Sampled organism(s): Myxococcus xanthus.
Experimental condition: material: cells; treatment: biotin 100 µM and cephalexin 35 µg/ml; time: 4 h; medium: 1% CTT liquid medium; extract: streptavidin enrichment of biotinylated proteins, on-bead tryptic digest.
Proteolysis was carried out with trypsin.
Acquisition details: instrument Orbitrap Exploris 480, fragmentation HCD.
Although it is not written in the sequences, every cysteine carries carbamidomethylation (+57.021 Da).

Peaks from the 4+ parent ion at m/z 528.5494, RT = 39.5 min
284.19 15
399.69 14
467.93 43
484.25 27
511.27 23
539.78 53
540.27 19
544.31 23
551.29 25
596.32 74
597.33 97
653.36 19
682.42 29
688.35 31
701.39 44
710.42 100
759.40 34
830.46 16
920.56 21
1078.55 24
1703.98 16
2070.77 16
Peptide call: TRPELLPLIGYVAHSAAFR (99%)
Theoretical neutral mass: 2110.1687 Da | Error: -0.1 ppm | Share of listed intensity explained: 85% | Bonds covered: 9 of 18 | Protein match: Amino acid adenylation domain-containing protein (HNV28_34575, A0A7Y4MUP0) | Protein's organism: Myxococcus xanthus
Assigned peaks: 710.42 -> b6; 597.33 -> b5; 596.32 -> y11++; 539.78 -> y10++; 701.39 -> y13++; 467.93 -> y13+++; 759.40 -> y7; 688.35 -> y6; 682.42 -> a6; 484.25 -> b4; 551.29 -> y5; 1078.55 -> y10; 511.27 -> y9++; 544.31 -> PLIGY internal; 920.56 -> b8